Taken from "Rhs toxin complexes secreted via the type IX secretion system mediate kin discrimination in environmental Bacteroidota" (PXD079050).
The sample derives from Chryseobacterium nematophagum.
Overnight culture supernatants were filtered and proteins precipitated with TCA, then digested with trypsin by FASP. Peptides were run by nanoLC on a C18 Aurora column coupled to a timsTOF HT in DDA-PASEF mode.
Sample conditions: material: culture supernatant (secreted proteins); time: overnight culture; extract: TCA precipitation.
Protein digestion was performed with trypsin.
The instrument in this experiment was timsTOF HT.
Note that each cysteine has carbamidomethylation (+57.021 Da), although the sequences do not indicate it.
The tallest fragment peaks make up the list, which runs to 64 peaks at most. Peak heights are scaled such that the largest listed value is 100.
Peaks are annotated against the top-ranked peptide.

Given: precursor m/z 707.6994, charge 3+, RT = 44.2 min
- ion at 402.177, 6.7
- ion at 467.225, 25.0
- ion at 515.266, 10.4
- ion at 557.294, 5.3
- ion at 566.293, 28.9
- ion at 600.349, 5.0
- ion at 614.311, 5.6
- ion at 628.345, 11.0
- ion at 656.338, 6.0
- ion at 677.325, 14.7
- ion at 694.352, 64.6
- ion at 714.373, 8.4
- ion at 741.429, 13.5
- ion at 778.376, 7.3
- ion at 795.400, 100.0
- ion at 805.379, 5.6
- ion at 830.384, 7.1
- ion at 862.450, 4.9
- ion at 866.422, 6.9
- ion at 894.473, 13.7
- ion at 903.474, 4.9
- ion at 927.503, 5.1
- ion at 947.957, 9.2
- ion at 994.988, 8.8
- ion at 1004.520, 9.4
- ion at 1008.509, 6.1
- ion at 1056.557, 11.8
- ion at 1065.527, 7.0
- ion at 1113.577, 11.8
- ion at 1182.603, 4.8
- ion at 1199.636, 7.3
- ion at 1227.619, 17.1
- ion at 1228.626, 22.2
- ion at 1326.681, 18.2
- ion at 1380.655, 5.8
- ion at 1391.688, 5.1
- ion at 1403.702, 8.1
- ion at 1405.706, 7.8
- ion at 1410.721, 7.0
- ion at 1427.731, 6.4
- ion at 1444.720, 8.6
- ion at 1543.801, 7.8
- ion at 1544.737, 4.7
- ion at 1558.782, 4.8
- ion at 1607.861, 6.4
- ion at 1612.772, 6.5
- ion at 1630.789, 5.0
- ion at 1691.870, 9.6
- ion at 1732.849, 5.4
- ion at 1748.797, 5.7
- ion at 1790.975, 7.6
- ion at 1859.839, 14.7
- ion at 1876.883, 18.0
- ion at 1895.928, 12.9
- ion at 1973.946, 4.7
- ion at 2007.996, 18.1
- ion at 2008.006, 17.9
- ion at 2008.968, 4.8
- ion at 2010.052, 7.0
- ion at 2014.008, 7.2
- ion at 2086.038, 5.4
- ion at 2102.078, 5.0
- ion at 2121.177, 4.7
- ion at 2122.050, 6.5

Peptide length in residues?
The peptide is 17 residues long.

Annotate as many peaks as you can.
y3+ at 467.225; y4+ at 566.293; y5+ at 694.352; y6+ at 795.400; y7+ at 894.473; y8+ at 1008.509; y9+ at 1065.527; y11+ at 1380.655; y13+ at 1630.789; y14++ at 866.422; y15++ at 947.957; y16+ at 2007.996; b5+ at 628.345; b6+ at 741.429; b7+ at 927.503; b8+ at 1056.557; b9+ at 1113.577; b9++ at 557.294; b10+ at 1227.619; b10++ at 614.311; b11+ at 1326.681; b12+ at 1427.731; b12++ at 714.373; y5-NH3+ at 677.325; y6-NH3+ at 778.376; y13-H2O+ at 1612.772; y15-H2O+ at 1876.883; b12-NH3+ at 1410.721; a5+ at 600.349; internal YTH at 402.177; b10+ isotope at 1228.626

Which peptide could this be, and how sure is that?
ILYTHLWEGNVTQVYER
Match confidence: 0.99

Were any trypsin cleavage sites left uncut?
No missed sites.